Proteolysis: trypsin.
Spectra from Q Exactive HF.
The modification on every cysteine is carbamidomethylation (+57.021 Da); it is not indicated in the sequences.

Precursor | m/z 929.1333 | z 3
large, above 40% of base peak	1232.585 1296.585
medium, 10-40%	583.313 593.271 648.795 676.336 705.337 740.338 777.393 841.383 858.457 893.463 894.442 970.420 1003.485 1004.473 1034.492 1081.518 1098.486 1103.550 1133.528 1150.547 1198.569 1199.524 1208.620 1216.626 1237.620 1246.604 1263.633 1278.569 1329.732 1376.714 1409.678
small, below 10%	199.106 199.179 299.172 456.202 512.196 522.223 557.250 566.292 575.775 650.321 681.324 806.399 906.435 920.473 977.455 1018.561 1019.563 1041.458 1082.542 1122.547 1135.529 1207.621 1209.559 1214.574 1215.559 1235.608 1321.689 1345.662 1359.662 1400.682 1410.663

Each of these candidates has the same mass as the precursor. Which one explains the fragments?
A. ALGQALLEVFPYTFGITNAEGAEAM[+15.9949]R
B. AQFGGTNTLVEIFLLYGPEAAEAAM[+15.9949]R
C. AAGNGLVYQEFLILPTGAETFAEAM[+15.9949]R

AAGNGLVYQEFLILPTGAETFAEAM[+15.9949]R, listed as C. Tally of matched b and y ions: 2 for A, 1 for B and 16 for C.

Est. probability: 99%
Marked peaks:
internal PT 199.106
internal PTGAET 557.250
b7-NH3+ 566.292
b7+ 583.313
y5+ 593.271
y12++ 648.795
y6-CH4SO+ 676.336
y13++ 705.337
y6+ 740.338
y7+ 841.383
y8+ 970.420
b10+ 1003.485
y10-CH4SO+ 1034.492
y9+ 1041.458
y10+ 1098.486
a11+ 1122.547
b11-NH3+ 1133.528
y11-CH4SO+ 1135.529
b11+ 1150.547
y11+ 1199.524
y12-CH4SO+ 1232.585
b12-NH3+ 1246.604
b12+ 1263.633
y12-H2O+ 1278.569
y12+ 1296.585
y13-CH4SO+ 1345.662
b13+ 1376.714
y13+ 1409.678